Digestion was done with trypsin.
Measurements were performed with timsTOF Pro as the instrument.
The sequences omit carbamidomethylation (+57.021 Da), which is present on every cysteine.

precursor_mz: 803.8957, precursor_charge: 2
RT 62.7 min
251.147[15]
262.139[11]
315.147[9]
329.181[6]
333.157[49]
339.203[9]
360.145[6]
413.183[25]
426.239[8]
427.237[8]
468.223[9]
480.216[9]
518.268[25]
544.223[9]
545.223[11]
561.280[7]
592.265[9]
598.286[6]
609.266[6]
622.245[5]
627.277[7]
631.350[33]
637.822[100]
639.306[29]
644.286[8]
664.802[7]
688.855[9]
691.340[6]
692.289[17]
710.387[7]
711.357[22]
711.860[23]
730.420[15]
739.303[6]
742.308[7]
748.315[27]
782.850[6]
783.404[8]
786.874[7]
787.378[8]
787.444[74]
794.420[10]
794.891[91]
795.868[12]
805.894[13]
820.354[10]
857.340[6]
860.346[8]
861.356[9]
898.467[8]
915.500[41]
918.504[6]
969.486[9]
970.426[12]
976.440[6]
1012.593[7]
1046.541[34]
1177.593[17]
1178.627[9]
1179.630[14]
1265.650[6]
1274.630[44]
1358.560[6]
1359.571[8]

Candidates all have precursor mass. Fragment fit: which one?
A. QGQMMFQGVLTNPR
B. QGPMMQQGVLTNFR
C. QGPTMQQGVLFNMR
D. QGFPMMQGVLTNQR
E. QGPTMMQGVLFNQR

D, sequence QGFPMMQGVLTNQR.

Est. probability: 99%
Peak identities:
518.27,y4
631.35,y5
730.42,y6
787.44,y7
915.50,y8
1046.54,y9
1177.59,y10
1274.63,y11
637.82,y11++
711.36,y12++
333.16,b3
692.29,b6
820.35,b7
976.44,b9
898.47,y8-NH3
315.15,b3-H2O
413.18,b4-NH3
544.22,b5-NH3
860.35,b8-NH3
794.89,prec-H2O++
329.18,int(LTN)
545.22,int(PMMQG)
644.29,int(PMMQGV)
711.86,y12++ 13C